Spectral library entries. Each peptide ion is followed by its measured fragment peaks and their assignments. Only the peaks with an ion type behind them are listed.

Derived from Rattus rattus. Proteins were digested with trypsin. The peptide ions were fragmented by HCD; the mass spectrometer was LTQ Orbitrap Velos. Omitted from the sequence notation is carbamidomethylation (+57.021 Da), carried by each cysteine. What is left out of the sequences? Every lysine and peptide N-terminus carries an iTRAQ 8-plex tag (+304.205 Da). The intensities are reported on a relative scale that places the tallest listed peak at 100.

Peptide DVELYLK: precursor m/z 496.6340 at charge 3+
102.055 (9) (imm(E)) | 136.076 (99) (imm(Y)) |
211.108 (1) (internal VE-H2O) | 229.118 (2) (internal VE) |
249.160 (10) (internal LY-CO) | 277.155 (1) (internal LY) |
305.209 (5) (tag ion) | 420.236 (93) (b1+) |
451.315 (49) (y1+) | 491.310 (10) (a2+) |
519.305 (38) (b2+) | 564.399 (18) (y2+) |
620.352 (16) (a3+) | 630.335 (1) (b3-H2O+) |
648.348 (100) (b3+) | 727.463 (3) (y3+) |
733.435 (7) (a4+) | 761.431 (20) (b4+) |
896.498 (2) (a5+) | 924.494 (2) (b5+)
Chance of being right: 99%